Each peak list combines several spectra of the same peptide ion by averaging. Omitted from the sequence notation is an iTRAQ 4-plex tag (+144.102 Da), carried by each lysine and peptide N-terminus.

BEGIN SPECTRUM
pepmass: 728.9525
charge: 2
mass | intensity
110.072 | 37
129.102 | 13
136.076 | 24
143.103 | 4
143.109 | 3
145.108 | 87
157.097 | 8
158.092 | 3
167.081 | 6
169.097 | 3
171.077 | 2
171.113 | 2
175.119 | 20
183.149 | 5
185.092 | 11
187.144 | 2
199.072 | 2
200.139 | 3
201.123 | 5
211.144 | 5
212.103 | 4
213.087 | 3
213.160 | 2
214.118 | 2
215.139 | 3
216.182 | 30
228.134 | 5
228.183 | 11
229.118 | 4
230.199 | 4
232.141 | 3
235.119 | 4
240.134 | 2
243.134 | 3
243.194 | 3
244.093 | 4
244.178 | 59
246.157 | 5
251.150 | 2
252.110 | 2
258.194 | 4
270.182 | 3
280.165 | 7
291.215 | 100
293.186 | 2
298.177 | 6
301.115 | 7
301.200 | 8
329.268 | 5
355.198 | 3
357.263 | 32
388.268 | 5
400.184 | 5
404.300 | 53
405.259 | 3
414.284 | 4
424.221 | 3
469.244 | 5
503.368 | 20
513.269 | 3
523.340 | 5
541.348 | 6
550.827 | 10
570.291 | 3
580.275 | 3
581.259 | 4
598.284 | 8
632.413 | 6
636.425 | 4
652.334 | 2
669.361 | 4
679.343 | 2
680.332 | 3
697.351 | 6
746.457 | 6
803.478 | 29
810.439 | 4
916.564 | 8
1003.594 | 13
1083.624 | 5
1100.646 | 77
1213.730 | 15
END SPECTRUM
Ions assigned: whole tag = 145.108; int. PS-CO = 157.097; int. PS-H2O = 167.081; int. IG = 171.113; int. LP-CO = 183.149; int. PS = 185.092; int. SI = 201.123; int. LP = 211.144; int. VL = 213.160; a1 = 216.182; int. EV = 229.118; int. NE = 244.093; b1 = 244.178; int. LPS-H2O = 280.165; y1 = 291.215; int. LPS = 298.177; int. GNE = 301.115; a2 = 329.268; int. PSIG = 355.198; b2 = 357.263; int. GNEV = 400.184; y2 = 404.300; int. PSIGN = 469.244; y3 = 503.368; b4-H2O = 523.340; b4 = 541.348; y9++ = 550.827; int. PSIGNE = 598.284; y4 = 632.413; b5-H2O = 636.425; y5 = 746.457; y6 = 803.478; y7 = 916.564; y8 = 1003.594; y9-NH3 = 1083.624; y9 = 1100.646; y10 = 1213.730
Matches:
1. VLPSIGNEVLK (prob. 0.99)
Chemical formula: C61[13C]6H117N15[15N]2O18

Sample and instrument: Biological source: Plasmodium falciparum. Acquired with HCD fragmentation.